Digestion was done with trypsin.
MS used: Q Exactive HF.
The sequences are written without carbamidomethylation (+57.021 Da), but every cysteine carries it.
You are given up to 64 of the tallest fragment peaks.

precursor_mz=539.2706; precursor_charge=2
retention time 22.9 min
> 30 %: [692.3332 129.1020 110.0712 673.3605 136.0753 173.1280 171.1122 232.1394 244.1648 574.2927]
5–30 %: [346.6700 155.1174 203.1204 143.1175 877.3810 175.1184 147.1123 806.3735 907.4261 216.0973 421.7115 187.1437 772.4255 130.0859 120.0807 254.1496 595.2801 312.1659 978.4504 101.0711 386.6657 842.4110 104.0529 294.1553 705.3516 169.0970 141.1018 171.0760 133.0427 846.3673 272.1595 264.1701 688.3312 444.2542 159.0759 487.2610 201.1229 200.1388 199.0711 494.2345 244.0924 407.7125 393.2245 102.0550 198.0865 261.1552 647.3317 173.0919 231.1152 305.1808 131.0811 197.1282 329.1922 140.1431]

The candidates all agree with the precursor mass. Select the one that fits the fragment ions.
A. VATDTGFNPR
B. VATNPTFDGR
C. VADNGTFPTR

Option B: VATNPTFDGR.

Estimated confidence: 99%
Peak labels:
ion	m/z
y6	692.3332
b2	171.1122
y2	232.1394
a3	244.1648
y6++	346.6700
a2	143.1175
y1	175.1184
y7	806.3735
y8	907.4261
imm F	120.0807
b3-H2O	254.1496
y5	595.2801
y9	978.4504
b3	272.1595
y4	494.2345
Further peaks fit a co-eluting peptide: KLDYGQHVVSGTPGR, 3+, precursor 538.62. Ions: y3 329.1922, y5 487.2610, y6 574.2927, y7 673.3605, b6 705.3516, y8 772.4255, b7 842.4110